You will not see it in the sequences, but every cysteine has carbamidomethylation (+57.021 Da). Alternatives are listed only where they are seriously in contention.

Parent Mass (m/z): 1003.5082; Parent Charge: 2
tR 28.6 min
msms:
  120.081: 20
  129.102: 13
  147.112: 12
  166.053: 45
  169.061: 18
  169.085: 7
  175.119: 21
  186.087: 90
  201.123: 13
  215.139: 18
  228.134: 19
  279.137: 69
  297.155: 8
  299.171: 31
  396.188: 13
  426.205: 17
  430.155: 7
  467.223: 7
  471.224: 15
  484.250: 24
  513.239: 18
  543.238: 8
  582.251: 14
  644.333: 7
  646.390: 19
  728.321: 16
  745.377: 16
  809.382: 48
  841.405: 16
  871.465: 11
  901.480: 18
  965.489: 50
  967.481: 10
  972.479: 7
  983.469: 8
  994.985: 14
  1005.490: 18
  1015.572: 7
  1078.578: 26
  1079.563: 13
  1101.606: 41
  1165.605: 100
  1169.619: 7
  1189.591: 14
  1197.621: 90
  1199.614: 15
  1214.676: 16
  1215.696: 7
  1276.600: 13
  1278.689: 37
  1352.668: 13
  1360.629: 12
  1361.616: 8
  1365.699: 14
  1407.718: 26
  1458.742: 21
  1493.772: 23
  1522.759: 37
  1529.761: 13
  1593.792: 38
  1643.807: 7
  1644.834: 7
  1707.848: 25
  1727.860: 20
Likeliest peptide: GQLNADEISLRPAQSFLM(ox), 99%
PTMs: oxidation on M18
Cleavages seen: 15 of 17
Protein: Eukaryotic translation initiation factor 4 gamma 2 (EIF4G2, P78344)
Residues: 465-482
Taxon: Homo sapiens
Peak labels: 120.081: imm F, 166.053: y1, 169.061: b2-NH3, 186.087: b2, 201.123: int IS, 215.139: y2-CH4SO, 228.134: int LN, 279.137: y2, 297.155: int PAQ, 299.171: b3, 396.188: b4-NH3, 426.205: y3, 430.155: int NADE, 467.223: b5-NH3, 484.250: b5, 513.239: y4, 582.251: b6-NH3, 728.321: b7, 809.382: y7, 841.405: b8, 965.489: y8, 994.985: prec-NH3(2+), 1078.578: y9, 1101.606: y10-CH4SO, 1165.605: y10, 1169.619: a11, 1197.621: b11, 1278.689: y11, 1365.699: b13, 1407.718: y12, 1493.772: b14, 1522.759: y13, 1593.792: y14, 1707.848: y15, 1727.860: b16

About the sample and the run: Species of origin: Homo sapiens. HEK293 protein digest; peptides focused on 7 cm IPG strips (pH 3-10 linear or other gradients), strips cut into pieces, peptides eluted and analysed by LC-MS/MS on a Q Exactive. The experiment used HCD for fragmentation.